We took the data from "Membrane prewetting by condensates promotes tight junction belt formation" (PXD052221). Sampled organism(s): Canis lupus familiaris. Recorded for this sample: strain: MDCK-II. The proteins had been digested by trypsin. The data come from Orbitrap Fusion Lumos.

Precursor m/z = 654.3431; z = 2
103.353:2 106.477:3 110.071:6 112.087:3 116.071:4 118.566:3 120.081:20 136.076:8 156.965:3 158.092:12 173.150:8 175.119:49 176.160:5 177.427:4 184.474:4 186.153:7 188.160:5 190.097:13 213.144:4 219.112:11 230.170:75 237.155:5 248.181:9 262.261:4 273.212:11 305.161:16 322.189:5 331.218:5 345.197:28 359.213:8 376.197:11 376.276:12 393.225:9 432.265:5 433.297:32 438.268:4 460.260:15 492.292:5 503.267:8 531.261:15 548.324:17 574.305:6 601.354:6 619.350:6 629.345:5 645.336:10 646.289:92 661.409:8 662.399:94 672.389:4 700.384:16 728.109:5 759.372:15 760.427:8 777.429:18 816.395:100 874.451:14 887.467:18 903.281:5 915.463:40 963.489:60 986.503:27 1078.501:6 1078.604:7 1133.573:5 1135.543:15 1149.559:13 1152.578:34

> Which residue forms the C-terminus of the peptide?
R = arginine.

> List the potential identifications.
[TMT6plex]-N[Deamidated]GEDLGVAFR
P(correct): 0.99
Not ruled out: none in contention

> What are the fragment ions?
175.119  y1
322.189  y2
393.225  y3
492.292  y4
662.399  y6
777.429  y7
963.489  y9
345.197  b1
531.261  b3
646.289  b4
759.372  b5
816.395  b6
915.463  b7
986.503  b8
1133.573  b9
158.092  y1-17
305.161  y2-17
376.197  y3-17
503.267  a3
887.467  a7
645.336  p-18^2+
219.112  internal AF
112.087  imm(R-17)
120.081  imm(F)
230.170  tag ion

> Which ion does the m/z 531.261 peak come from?
Peak at m/z 531.261, assigned b3: the first 3 residues (NGE), charge 1+.

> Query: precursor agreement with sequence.
m/z (calc) = 654.3433; error = -0.3 ppm.

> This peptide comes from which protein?
Heterogeneous nuclear ribonucleoprotein U-like protein 2 (HNRNPUL2, A0A8C0T321), residues 380 to 389.

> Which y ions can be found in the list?
y1, y2, y3, y4, y6, y7 and y9.